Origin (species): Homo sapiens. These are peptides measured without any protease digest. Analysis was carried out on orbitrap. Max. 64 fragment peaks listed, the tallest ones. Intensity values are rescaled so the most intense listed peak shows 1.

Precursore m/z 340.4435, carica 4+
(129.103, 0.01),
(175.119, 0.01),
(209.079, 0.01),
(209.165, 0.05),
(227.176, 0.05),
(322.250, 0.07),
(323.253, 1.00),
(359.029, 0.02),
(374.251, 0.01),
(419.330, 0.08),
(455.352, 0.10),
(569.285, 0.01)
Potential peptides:
1. EYKGHLSGLAKR (prob. 60%)
Assignments: y1 = 175.119 | y3 = 374.251